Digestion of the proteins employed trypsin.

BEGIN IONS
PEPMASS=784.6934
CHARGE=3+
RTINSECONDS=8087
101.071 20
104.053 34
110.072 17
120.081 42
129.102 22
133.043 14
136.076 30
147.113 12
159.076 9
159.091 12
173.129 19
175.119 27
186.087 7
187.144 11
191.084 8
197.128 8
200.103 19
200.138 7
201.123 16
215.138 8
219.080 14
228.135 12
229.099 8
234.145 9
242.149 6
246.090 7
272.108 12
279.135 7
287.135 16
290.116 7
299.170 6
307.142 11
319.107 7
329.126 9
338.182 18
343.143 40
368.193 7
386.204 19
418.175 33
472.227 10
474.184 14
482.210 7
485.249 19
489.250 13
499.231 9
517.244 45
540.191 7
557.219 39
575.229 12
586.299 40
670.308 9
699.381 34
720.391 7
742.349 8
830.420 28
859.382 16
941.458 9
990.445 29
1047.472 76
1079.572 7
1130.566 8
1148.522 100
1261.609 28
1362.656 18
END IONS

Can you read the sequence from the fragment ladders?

The precursor, m/z 784.6934 with charge state 3+, has neutral mass 2351.058 Da.

Start at 19.018 (water plus a proton) and follow the y series from the C-terminus:
y1 175.119: +156.101 = R
y2 338.182: +163.063 = Y
y3 485.249: +147.067 = F
y4 586.299: +101.050 = T
y5 699.381: +113.082 = L/I
y6 830.420: +131.039 = M
y7 990.445: +160.025 = C(+57.02)
y8 1047.472: +57.027 = G
y9 1148.522: +101.050 = T
y10 1261.609: +113.087 = L/I
y11 1362.656: +101.047 = T
The gap from the last y ion to the whole peptide (MH+) is 989.41, which corresponds to a gap, not read here

From a start of one proton (1.007), the b ions read from the N-terminal end:
b2 219.080: +218.073 = a gap, perhaps A + M(+15.99), or M + S
b3 290.116: +71.036 = A
b4 418.175: +128.059 = Q
b5 517.244: +99.069 = V
b ion 859.382: +342.138 = a gap, not read here

Given the precursor mass, the b ion at 859.382 and the y ion at 1362.656 break bonds that are 131.03 apart: M

Reading, N- to C-terminus: [218.073 Da]AQV[342.138 Da]MTLTGC(cam)MLTFYR (unresolved stretches are given as masses). Any L could be I.

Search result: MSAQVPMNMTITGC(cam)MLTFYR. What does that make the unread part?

Gap 218.073 -> MS (218.073)
Gap 342.138 -> PMN (342.136)
Its calculated mass is 2351.060 Da, and the precursor gives 2351.058.

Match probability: 0.99
Marked peaks:
1148.52 → y9+
1047.47 → y8+
517.24 → b5+
120.08 → imm. F
586.30 → y4+
343.14 → int. PMN
104.05 → imm. M
699.38 → y5+
418.18 → b4+
136.08 → imm. Y
990.45 → y7+
1261.61 → y10+
830.42 → y6+
175.12 → y1+
101.07 → imm. Q
386.20 → int. SAQV
485.25 → y3+
200.10 → int. AQ
338.18 → y2+
1362.66 → y11+
859.38 → b8+
287.14 → int. SAQ
474.18 → int. PMNM
219.08 → b2+
133.04 → imm. C(cam)
489.25 → a5+
272.11 → b3-H2O+
228.14 → int. QV
575.23 → int. PMNMT
187.14 → int. TI-CO
159.08 → int. SA
499.23 → b5-H2O+
229.10 → int. PM
197.13 → int. VP
215.14 → int. TI
191.08 → a2+
319.11 → int. TGC(cam)
246.09 → int. MN
200.14 → int. QV-CO
290.12 → b3+
299.17 → int. AQV